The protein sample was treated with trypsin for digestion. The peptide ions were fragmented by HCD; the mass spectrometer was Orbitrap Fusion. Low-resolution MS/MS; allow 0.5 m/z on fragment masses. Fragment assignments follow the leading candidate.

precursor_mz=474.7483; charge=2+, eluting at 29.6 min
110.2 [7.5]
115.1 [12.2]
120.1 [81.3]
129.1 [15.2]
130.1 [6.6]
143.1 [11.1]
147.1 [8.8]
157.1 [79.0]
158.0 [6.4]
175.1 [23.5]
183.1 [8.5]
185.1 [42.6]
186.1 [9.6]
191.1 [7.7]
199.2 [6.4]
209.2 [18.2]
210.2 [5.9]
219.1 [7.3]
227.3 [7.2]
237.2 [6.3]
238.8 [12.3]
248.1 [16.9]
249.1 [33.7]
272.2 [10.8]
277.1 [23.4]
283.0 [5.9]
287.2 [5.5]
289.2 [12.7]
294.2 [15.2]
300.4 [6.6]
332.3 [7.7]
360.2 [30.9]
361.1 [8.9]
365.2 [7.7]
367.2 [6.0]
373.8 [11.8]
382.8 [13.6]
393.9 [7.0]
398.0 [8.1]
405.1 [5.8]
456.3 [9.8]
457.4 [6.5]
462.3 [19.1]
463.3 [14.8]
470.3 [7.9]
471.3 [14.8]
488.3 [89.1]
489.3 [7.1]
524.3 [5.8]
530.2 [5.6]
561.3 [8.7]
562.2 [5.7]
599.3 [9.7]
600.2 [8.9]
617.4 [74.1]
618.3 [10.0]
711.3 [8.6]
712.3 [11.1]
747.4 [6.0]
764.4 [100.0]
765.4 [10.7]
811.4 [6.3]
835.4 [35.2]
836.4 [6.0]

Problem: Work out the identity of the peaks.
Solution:
* 175.1 = y1
* 289.2 = y2
* 360.2 = y3
* 488.3 = y4
* 617.4 = y5
* 764.4 = y6
* 382.8 = y6++
* 835.4 = y7
* 185.1 = b2
* 332.3 = b3
* 272.2 = y2-NH3
* 470.3 = y4-H2O
* 471.3 = y4-NH3
* 599.3 = y5-H2O
* 747.4 = y6-NH3
* 561.3 = a5
* 157.1 = a2 or y1-H2O
* 120.1 = imm(F)
* 361.1 = y3 13C
* 489.3 = y4 13C
* 618.3 = y5 13C
* 765.4 = y6 13C
* 836.4 = y7 13C

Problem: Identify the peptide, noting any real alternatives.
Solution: LAFEQANR, confident

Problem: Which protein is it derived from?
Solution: Malonic semialdehyde reductase (HKX05_09110, A0ABX1UK41, Sphingomonas sanguinis), residues 188 to 195 (other genes whose proteins hold it: 5).

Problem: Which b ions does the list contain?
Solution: b2 and b3.

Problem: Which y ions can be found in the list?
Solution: y1, y2, y3, y4, y5, y6 and y7.

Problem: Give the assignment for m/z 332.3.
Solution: That peak, m/z 332.3, is b3: the first 3 residues (LAF), charge 1+.